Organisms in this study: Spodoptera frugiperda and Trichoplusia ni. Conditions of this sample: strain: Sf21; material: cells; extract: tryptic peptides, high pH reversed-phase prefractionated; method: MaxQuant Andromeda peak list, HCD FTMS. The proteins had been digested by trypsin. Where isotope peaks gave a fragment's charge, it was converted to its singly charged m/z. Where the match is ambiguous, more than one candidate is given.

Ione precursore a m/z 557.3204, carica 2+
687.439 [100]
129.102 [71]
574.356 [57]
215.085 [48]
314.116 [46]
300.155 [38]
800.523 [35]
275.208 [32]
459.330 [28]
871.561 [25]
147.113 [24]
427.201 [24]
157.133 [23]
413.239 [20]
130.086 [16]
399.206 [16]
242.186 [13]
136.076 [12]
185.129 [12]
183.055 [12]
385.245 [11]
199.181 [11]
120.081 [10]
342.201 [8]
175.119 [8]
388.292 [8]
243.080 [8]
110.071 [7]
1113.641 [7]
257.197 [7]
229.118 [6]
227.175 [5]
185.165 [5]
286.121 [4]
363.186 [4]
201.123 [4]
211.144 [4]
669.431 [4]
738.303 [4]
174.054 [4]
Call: C(pyrocam)VALLDALKK 75%
Measured neutral mass: 1112.626 Da
Assigned peaks: 129.10 y1-H2O; 130.09 y1-NH3; 147.11 y1; 157.13 int. AL-CO; 185.13 int. AL; 199.18 int. LL-CO; 201.12 int. LD-CO; 215.09 a2; 227.18 int. LL; 229.12 int. LD; 242.19 int. LK; 243.08 b2; 257.20 y2-H2O; 275.21 y2; 286.12 a3; 300.16 int. LDA; 314.12 b3; 342.20 int. LLD; 388.29 y3; 399.21 a4; 413.24 int. ALLD; 427.20 b4; 459.33 y4; 574.36 y5; 669.43 y6-H2O; 687.44 y6; 800.52 y7; 871.56 y8